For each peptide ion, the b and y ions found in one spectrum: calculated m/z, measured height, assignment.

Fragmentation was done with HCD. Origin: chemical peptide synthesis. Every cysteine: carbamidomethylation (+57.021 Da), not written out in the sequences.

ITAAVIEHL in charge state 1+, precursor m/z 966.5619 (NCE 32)
269.1608:100[y2] 286.1761:7[b3] 357.2133:57[b4] 398.2034:41[y3] 456.2816:72[b5]
511.2875:34[y4] 569.3657:16[b6] 610.3559:15[y5] 681.3930:8[y6] 698.4083:11[b7]
835.4672:30[b8] 853.4778:14[y8]

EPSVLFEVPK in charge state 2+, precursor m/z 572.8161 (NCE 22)
147.1128:4[y1] 227.1026:2[b2] 244.1656:63[y2] 314.1347:1[b3] 343.2340:16[y3]
366.7182:3[y6(2+)] 413.2031:2[b4] 416.2524:2[y7(2+)] 459.7684:14[y8(2+)] 472.2766:27[y4]
526.2871:1[b5] 619.3450:87[y5] 673.3555:1[b6] 732.4291:100[y6] 802.3981:1[b7]
831.4974:5[y7] 901.4666:2[b8] 918.5295:14[y8] 1015.5823:1[y9]

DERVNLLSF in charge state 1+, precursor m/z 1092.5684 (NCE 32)
166.0863:2[y1] 245.0768:6[b2] 253.1183:2[y2] 366.2024:1[y3] 401.1779:12[b3]
500.2463:3[b4] 614.2892:6[b5] 727.3734:5[b6] 840.4574:8[b7] 848.4988:19[y7]
927.4894:9[b8] 977.5414:100[y8]

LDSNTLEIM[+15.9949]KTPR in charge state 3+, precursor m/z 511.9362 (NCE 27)
175.1190:1[y1] 229.1183:24[b2] 251.1608:1[y4(2+)] 272.1717:3[y2] 316.1503:2[b3]
324.6785:1[y5(2+)] 373.2194:4[y3] 381.2206:3[y6(2+)] 445.7419:3[y7(2+)] 501.3144:2[y4]
502.2839:9[y8(2+)] 531.2409:1[b5] 552.8077:15[y9(2+)] 609.8292:11[y10(2+)] 631.8185:1[b11(2+)]
648.3497:3[y5] 653.3452:100[y11(2+)] 710.8586:74[y12(2+)] 761.4338:3[y6] 773.3676:1[b7]
890.4764:4[y7] 1003.5605:2[y8] 1104.6082:1[y9]

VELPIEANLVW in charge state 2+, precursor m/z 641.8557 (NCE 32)
205.0972:100[y1] 229.1183:52[b2] 304.1656:21[y2] 342.2024:11[b3] 439.2551:9[b4]
552.3392:8[b5] 681.3818:10[b6] 752.4189:17[b7] 866.4618:45[b8] 979.5459:31[b9]

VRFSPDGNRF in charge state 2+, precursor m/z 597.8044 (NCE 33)
166.0863:12[y1] 256.1768:15[b2] 353.1694:4[y6(2+)] 403.2452:3[b3] 490.2773:18[b4]
493.2518:100[y4] 515.2649:30[b9(2+)] 548.2701:5[y9(2+)] 608.2787:5[y5] 702.3569:91[b6]
705.3315:32[y6] 792.3635:27[y7] 873.4213:12[b8] 939.4319:47[y8]

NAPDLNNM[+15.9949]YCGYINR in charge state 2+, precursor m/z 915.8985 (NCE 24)
175.1190:2[y1] 186.0873:4[b2] 283.1401:2[b3] 289.1619:7[y2] 398.1670:1[b4]
402.2459:5[y3] 511.2511:2[b5] 565.3093:2[y4] 622.3307:5[y5] 625.2940:1[b6]
660.7766:1[y10(2+)] 717.3187:2[y11(2+)] 739.3369:1[b7] 782.3614:5[y6] 823.3585:100[y13(2+)]
858.8771:8[y14(2+)] 886.3723:1[b8] 945.4247:5[y7] 1049.4357:1[b9] 1092.4601:3[y8]
1206.5031:5[y9] 1209.4663:1[b10] 1320.5460:7[y10] 1429.5511:1[b12] 1433.6300:2[y11]
1542.6351:1[b13] 1548.6570:1[y12] 1645.7097:4[y13] 1656.6781:1[b14]

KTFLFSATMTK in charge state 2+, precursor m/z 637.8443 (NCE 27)
147.1128:18[y1] 230.1499:19[b2] 248.1605:16[y2] 377.2183:7[b3] 379.2010:7[y3]
480.2487:8[y4] 490.3024:12[b4] 551.2858:8[y5] 564.7916:3[b10(2+)] 637.3708:100[b5]
724.4028:3[b6] 785.3862:60[y7] 795.4399:5[b7] 896.4876:6[b8] 898.4703:36[y8]
1027.5281:15[b9] 1045.5387:86[y9] 1128.5758:25[b10] 1146.5863:93[y10]

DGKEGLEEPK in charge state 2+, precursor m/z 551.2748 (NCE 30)
147.1128:14[y1] 173.0557:7[b2] 244.1656:100[y2] 301.1506:7[b3] 373.2082:6[y3]
430.1932:16[b4] 465.2505:17[y8(2+)] 487.2147:3[b5] 493.7613:56[y9(2+)] 502.2508:5[y4]
615.3348:4[y5] 672.3563:41[y6] 729.3414:12[b7] 801.3989:54[y7] 858.3840:21[b8]